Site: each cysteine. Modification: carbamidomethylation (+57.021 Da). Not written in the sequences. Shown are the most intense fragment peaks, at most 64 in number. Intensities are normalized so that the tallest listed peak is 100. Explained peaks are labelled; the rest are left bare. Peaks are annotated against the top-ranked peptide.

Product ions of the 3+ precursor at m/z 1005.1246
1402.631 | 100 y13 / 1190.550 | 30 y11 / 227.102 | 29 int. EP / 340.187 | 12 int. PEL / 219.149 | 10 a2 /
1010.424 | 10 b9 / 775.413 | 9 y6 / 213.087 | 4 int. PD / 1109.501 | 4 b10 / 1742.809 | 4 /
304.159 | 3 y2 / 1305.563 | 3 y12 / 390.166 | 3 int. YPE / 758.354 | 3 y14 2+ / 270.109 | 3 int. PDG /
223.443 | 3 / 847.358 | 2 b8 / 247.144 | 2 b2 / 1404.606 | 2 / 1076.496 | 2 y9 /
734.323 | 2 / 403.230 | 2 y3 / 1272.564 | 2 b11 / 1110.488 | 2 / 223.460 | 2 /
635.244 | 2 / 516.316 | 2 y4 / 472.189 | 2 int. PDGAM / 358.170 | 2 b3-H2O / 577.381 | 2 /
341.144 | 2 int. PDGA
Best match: FVEPDGAMYVYPELPDGGGEDMQLVER - confident
Chemical formula: C133H197N31O45S2
Precursor error: -0.1 ppm
Share of listed intensity explained: 93%
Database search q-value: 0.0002
Source protein: Aminotransferase (aspC, A0A060HHE7)
Position in protein: 390-416
Order not shown by the fragments: F1-V2, E3-M8, P12-E13, G19-D21, M22-Q23, E26-R27

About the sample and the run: Organism(s): Nitrososphaera viennensis EN76. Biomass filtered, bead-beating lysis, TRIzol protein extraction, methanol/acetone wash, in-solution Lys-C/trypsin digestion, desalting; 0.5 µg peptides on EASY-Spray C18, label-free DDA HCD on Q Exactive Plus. Enzymatic digestion was performed using trypsin. These spectra were measured on Q Exactive Plus. Fragment peaks have been charge-reduced to 1+ wherever their charge could be determined.